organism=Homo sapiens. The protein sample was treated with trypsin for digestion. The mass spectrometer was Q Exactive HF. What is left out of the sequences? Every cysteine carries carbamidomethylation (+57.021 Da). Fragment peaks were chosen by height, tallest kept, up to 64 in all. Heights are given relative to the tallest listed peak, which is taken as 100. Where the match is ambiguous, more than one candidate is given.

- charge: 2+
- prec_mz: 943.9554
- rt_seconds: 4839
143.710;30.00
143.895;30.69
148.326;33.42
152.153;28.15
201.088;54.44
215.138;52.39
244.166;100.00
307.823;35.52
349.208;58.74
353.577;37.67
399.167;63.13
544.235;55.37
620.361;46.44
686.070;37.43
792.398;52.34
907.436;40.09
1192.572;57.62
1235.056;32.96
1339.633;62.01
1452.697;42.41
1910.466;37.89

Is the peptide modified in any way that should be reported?
Yes, this peptide carries acetylation on K8.

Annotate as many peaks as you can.
b_2 (201.09), int. TI (215.14), y_3 (349.21), y_6 (620.36), y_8 (792.40), y_9 (907.44), y_11 (1192.57), y_12 (1339.63), y_13 (1452.70)

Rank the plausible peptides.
{"EAFSLFDK[+42.0106]DGDGTITTK": 0.99}

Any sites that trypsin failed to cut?
Missed sites: 0.